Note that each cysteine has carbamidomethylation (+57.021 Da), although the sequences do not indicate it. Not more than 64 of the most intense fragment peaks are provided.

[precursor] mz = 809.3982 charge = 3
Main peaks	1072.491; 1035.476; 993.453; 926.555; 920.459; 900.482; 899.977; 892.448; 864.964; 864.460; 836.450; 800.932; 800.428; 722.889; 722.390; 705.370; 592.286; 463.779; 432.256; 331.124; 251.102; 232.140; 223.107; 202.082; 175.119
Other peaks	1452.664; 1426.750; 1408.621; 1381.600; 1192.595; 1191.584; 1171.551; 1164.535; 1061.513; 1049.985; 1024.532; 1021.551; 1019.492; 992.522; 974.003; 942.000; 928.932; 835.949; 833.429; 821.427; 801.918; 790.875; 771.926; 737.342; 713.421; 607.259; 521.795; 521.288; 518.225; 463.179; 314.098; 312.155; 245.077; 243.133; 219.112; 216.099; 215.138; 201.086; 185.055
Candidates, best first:
- SYETM(ox)AGAGVPFSAN(deam)GRPLASGIR [99%]
PTMs: oxidation on M5 and deamidation on N15 | Calculated mass: 2425.1696 Da | Error: +1.3 ppm | Explained intensity: 41% | Bonds covered: 12 of 23 | From protein: Metastasis-associated protein MTA2 (Mta2, Q9R190) | Taxon: Mus musculus | Residues whose order the peaks leave open: S1-Y2, E3-M5, P11-A14, G16-R17, P18-A20, S21-I23
Assignments:
| m/z | ion |
|---|---|
| 175.119 | y1 |
| 432.256 | y4 |
| 713.421 | y7 |
| 926.555 | y9 |
| 463.779 | y9^2 |
| 521.288 | y10^2 |
| 722.390 | y14^2 |
| 771.926 | y15^2 |
| 800.428 | y16^2 |
| 835.949 | y17^2 |
| 864.460 | y18^2 |
| 899.977 | y19^2 |
| 251.102 | b2 |
| 1426.750 | y14-17 |
| 463.179 | b4-18 |
| 223.107 | a2 |
| 216.099 | internal-ASG |
| 331.124 | internal-SAN(deam)G |
| 518.225 | internal-PFSAN(deam) |
| 521.795 | y10^2 13C |
| 722.889 | y14^2 13C |

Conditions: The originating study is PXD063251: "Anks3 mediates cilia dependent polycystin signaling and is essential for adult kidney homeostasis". The sample was taken from Mus musculus. The enzyme used for digestion was trypsin. MS/MS acquired on Q Exactive Plus.